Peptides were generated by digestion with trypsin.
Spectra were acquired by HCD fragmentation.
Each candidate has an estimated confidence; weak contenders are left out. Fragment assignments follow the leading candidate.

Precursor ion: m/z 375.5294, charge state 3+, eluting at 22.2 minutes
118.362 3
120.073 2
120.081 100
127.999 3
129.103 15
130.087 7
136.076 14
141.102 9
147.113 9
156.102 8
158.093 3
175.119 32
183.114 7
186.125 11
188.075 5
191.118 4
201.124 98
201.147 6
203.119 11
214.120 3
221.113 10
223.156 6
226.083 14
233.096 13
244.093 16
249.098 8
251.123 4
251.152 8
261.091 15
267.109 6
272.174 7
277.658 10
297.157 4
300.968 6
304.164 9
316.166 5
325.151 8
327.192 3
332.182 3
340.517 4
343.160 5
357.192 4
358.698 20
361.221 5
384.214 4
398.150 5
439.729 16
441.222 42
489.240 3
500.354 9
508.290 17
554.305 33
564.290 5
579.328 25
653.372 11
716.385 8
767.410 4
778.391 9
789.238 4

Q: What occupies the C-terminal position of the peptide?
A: The residue is arginine (R).

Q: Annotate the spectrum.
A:
mz,ion
175.119,y(1) +R
304.164,y(2) +E
441.222,y(3) +H
221.113,y(3)++
554.305,y(4) +I
277.658,y(4)++
653.372,y(5) +V
327.192,y(5)++
767.410,y(6) +N
384.214,y(6)++
158.093,y(1)-NH3
439.729,y(7)-H2O++
201.124,a(2)
325.151,int ENV-H2O
343.160,int ENV

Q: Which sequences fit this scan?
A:
* DIENVIHER (near certain, 99%)
Likely interfering peptide: FMEHAFVSR, charge 3, m/z 375.19; its peaks: y(3) 361.221, y(4) 508.290, y(5) 579.328, y(6) 716.385